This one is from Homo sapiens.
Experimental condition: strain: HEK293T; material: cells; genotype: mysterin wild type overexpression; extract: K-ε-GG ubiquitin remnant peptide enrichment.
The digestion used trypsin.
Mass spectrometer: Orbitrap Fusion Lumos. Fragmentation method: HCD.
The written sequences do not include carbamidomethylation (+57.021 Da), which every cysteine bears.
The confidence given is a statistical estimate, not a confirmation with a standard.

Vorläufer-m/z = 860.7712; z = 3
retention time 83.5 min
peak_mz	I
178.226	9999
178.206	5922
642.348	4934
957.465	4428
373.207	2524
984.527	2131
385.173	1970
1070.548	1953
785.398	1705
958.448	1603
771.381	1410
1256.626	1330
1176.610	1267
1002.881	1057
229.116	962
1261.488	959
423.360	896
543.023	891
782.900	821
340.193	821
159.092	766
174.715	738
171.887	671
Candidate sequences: {"LDPGTEPLGTTK[+114.0429]WLWEPTAPEK": "strong"}
Modifications: a diglycine remnant of ubiquitin on K12; Formula: C118H178N28O37; Share of listed intensity explained: 48%; Bonds covered: 8 of 21; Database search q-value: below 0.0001; From protein: Testis-expressed protein 264 (TEX264, Q9Y6I9); Residues: 289-310; Taxon: Homo sapiens; Residues the ladder does not order: L1-D2, P3-E6, P7-K12, P17-A19, P20-K22
What each peak is:
ion	m/z
y3	373.21
y6	642.35
y7	771.38
y8	957.47
y9	1070.55
y10	1256.63
y16^2	984.53
y20^2	1176.61
b2	229.12
internal-PGTE	385.17
immonium W	159.09